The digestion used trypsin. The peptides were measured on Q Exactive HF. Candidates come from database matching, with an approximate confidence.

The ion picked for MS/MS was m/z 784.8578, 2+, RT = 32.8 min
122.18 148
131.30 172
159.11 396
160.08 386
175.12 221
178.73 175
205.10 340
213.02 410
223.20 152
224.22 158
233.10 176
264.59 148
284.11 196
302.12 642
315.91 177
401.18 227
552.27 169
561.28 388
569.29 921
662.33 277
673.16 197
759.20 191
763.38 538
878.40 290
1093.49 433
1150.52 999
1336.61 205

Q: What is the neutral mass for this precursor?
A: 1567.701 Da, from (m/z − 1.00728) × 2.

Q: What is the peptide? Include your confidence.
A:
  MTSVGSQDTTGPMTR, probability 99%

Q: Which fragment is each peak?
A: 175.12 -> y1 | 205.10 -> a2 | 233.10 -> b2 | 302.12 -> b3-H2O | 561.28 -> y5 | 662.33 -> y6 | 763.38 -> y7 | 878.40 -> y8 | 1093.49 -> y10 | 1150.52 -> y11 | 1336.61 -> y13

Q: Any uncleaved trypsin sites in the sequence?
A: None were missed.